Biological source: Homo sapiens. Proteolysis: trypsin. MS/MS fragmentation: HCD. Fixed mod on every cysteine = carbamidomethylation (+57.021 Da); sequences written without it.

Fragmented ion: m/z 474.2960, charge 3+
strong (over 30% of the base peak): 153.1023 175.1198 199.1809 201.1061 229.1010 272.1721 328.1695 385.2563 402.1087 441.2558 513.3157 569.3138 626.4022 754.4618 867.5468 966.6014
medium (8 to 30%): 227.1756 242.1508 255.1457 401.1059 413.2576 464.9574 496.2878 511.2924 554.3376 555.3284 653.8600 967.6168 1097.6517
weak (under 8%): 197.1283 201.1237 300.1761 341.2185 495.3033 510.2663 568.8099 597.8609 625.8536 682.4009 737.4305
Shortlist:
- LLPMVIQLQLPR 0.99
Calculated mass: 1419.8636 Da
Bonds covered: 10 of 11
Protein's organism: Homo sapiens
Measured neutral mass: 1419.866 Da
Residues the ladder does not order: none
Peak identities: 229.1010 is PM internal; 513.3157 is y4; 328.1695 is PMV internal; 626.4022 is y5; 199.1809 is a2; 385.2563 is y3; 201.1061 is PM-CO internal; 966.6014 is y8; 272.1721 is y2; 441.2558 is LPMV internal; 569.3138 is PMVIQ internal; 867.5468 is y7; 754.4618 is y6; 175.1198 is y1; 496.2878 is y4-NH3; 242.1508 is IQ internal; 255.1457 is y2-NH3; 227.1756 is b2; 1097.6517 is y9; 554.3376 is b5; 495.3033 is y4-H2O; 341.2185 is VIQ internal; 682.4009 is PMVIQL internal; 597.8609 is y10 2+; 737.4305 is y6-NH3